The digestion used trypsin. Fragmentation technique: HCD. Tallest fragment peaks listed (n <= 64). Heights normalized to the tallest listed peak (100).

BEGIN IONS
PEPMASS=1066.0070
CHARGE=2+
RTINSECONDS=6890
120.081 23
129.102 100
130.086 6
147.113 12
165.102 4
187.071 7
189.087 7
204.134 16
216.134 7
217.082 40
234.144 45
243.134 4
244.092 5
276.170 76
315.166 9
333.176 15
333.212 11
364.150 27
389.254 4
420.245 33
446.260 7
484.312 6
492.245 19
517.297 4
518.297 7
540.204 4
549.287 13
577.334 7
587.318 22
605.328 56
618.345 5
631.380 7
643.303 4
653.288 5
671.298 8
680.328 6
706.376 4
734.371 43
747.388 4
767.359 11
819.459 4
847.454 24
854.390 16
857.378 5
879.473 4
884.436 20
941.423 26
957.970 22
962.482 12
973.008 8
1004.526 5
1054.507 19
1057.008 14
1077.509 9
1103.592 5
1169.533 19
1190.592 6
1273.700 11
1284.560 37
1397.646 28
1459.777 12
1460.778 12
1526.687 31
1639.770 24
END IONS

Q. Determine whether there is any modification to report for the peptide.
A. Negative.

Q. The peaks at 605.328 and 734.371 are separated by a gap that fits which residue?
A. Measured gap 129.043 versus residue mass 129.043: a match to glutamate (E).

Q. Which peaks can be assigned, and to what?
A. y1 = 147.113, y2 = 234.144, y3 = 333.212, y4 = 420.245, y5 = 549.287, y6 = 680.328, y7 = 767.359, y8 = 854.390, y9 = 941.423, y10 = 1054.507, y11 = 1169.533, y12 = 1284.560, y13 = 1397.646, y14 = 1526.687, y15 = 1639.770, y16²⁺ = 884.436, y17²⁺ = 957.970, b2 = 217.082, b3 = 364.150, b4 = 492.245, b5 = 605.328, b6 = 734.371, b7 = 847.454, b8 = 962.482, b9 = 1077.509, b10 = 1190.592, y1-H2O = 129.102, y1-NH3 = 130.086, y2-H2O = 216.134, b5-H2O = 587.318, a2 = 189.087, a5 = 577.334, a6 = 706.376, a7 = 819.459, precursor-H2O²⁺ = 1057.008, LE internal = 243.134, FK internal = 276.170, FKL internal = 389.254, KLEI internal = 484.312, EFKL internal = 518.297, immonium F = 120.081

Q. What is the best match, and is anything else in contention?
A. SEFKLEIDDLSSSMESVSK
Confidence: firm
Not ruled out: none found

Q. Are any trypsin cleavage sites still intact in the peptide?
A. 1: after K4.